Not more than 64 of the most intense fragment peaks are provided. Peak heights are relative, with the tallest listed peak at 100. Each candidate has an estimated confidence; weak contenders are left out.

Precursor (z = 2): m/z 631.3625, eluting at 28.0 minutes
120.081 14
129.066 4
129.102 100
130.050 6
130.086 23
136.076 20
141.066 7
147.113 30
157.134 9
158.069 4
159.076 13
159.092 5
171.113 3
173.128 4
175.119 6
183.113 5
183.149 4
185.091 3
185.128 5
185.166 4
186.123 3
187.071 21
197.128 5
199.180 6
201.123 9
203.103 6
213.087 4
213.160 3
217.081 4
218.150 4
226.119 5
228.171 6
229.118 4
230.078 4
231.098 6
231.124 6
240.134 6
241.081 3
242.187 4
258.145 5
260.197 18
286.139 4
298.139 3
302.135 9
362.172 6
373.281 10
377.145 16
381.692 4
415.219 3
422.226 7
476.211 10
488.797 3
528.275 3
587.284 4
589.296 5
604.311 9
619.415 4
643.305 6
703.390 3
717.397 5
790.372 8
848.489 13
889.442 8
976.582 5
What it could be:
1. GEVKNDFVLLK | confident, 99%
Modified residues: none; Chemical formula: C58H96N14O17; Calculated monoisotopic mass: 1260.7078 Da; Mass error: +2.1 ppm; Intensity explained: 59%; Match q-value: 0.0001; Measured neutral mass: 1260.710 Da; Specificity: one end was not made by the enzyme; Order taken from the database: G1-E2
Peaks accounted for:
- 120.081: imm. F
- 129.102: y1-H2O
- 130.086: y1-NH3
- 147.113: y1
- 159.076: a2
- 187.071: b2
- 242.187: y2-H2O
- 258.145: a3
- 260.197: y2
- 286.139: b3
- 362.172: int(DFV)
- 373.281: y3
- 377.145: int(NDF)
- 476.211: int(NDFV)
- 488.797: y8++
- 528.275: b5
- 619.415: y5
- 643.305: b6
- 790.372: b7
- 848.489: y7
- 889.442: b8
- 976.582: y8

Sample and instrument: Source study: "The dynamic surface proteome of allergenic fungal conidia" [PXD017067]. The study profiles surface-exposed and secreted proteins of allergenic fungal conidia by trypsin shaving, comparing the Aspergillus fumigatus surface proteome across growth temperatures and germination stages, and extends the comparison to Alternaria alternata, Penicillium rubens and Cladosporium herbarum. The sample: organism: Alternaria alternata; material: resting conidia. Protein digestion was performed with trypsin. Acquired on Q Exactive.